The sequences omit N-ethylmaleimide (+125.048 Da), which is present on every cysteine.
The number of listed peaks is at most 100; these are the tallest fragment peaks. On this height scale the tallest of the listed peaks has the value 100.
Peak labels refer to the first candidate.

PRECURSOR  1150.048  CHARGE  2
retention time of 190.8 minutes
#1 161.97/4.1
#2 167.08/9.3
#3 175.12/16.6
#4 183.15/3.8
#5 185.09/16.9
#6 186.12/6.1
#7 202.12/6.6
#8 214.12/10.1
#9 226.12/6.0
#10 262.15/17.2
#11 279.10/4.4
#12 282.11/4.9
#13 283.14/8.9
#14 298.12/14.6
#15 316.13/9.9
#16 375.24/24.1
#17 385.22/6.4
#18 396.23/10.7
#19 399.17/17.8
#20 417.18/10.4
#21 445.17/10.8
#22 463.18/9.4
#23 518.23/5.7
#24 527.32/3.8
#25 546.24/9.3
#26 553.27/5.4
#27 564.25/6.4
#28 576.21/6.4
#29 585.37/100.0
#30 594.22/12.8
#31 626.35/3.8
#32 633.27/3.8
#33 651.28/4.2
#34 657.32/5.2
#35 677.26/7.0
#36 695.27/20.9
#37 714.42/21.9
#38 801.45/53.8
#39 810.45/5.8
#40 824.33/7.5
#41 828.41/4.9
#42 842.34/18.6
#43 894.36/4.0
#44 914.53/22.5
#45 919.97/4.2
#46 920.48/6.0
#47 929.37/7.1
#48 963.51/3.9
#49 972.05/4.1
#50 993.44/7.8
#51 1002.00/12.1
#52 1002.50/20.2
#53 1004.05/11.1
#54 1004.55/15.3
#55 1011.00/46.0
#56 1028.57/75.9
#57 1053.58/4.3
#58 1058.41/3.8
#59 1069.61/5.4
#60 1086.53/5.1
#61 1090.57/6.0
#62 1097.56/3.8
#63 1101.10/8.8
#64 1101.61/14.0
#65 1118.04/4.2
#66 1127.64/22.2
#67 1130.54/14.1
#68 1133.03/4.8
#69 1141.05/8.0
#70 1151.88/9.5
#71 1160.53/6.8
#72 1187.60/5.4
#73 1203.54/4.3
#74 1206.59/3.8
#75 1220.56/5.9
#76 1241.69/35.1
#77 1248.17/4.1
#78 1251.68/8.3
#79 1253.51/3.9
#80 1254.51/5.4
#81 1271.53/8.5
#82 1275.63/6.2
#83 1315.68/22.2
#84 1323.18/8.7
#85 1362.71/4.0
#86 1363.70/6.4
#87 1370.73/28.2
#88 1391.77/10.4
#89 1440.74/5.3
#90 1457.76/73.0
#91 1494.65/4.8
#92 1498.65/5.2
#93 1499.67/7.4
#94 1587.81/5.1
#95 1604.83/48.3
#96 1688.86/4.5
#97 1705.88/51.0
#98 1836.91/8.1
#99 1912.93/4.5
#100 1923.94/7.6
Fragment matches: 585.37 is y5; 1028.57 is y9; 1457.76 is y13; 801.45 is y7; 1705.88 is y15; 1604.83 is y14; 1011.00 is y18(2+); 1241.69 is y11; 1370.73 is y12; 375.24 is y3; 914.53 is y8; 1127.64 is y10; 714.42 is y6; 695.27 is b6; 1002.50 is y18-17(2+); 842.34 is b7; 262.15 is y2; 185.09 is PS internal; 175.12 is y1; 298.12 is PSM-18 internal; 594.22 is b5; 1002.00 is y18-18(2+); 445.17 is b4-18; 417.18 is PSMT internal; 214.12 is NV internal; 316.13 is PSM internal; 463.18 is b4; 167.08 is PS-18 internal; 1271.53 is b11; 1836.91 is y16; 1141.05 is p-18(2+); 1923.94 is y17; 824.33 is b7-18; 929.37 is b8; 677.26 is b6-18; 564.25 is PSMTF internal; 576.21 is b5-18; 186.12 is NV-28 internal; 1254.51 is b11-17; 1440.74 is y13-17; 1498.65 is b13; 1587.81 is y14-17; 1688.86 is y15-17; 279.10 is b2; 651.28 is PSMTFS internal; 1253.51 is b11-18; 1058.41 is b9
Candidates: {"YDPSMTFSENVNLSEPILSR": "99%"}
Formula: C100H155N25O35S | Theoretical neutral mass: 2298.0838 Da | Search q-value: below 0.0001 | Protein: DNA replication licensing factor Mcm2 (Mcm2, P49735) | Residues: 622-641 | Precursor neutral mass: 2298.081 Da

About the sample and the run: Organism(s): Drosophila melanogaster. Protease for the digest: trypsin. These are HCD spectra acquired on Q Exactive Plus.